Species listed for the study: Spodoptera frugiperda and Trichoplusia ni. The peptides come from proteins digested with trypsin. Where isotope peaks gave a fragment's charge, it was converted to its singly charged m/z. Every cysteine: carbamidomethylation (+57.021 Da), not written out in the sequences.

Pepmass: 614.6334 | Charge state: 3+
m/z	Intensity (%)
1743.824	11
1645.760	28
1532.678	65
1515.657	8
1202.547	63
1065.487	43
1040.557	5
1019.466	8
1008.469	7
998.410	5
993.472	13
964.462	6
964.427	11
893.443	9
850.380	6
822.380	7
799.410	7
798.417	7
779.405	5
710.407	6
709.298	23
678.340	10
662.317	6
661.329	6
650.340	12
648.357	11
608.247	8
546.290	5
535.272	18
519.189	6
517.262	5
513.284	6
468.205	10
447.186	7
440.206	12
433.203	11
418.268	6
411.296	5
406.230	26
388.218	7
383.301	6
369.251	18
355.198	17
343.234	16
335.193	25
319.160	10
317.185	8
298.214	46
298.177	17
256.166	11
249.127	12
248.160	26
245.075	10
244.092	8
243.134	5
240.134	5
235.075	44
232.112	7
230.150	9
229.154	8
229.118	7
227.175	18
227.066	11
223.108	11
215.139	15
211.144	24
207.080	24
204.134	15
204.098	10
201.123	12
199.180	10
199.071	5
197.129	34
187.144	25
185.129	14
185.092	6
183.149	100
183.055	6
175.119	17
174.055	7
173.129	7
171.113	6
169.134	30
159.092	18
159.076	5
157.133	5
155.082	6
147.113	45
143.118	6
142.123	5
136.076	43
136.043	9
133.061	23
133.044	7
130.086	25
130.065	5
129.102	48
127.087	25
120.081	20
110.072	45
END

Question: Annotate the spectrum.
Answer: y1 147.113; y2 248.160; y3 335.193; y4 406.230; y5 535.272; y6 648.357; y8 893.443; y9 1008.469; y10 1065.487; y11 1202.547; y14 1532.678; y15 1645.760; b2 197.129; y1-H2O 129.102; y1-NH3 130.086; y2-H2O 230.150; y3-H2O 317.185; y4-H2O 388.218; y5-H2O 517.262; y14-NH3 1515.657; a2 169.134; int(PIS) 298.177; int(PISG) 355.198; int(PISGWH) 678.340; immonium H 110.072

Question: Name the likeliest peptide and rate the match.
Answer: VPISGWHGDNMLEASTK
Conf.: very strong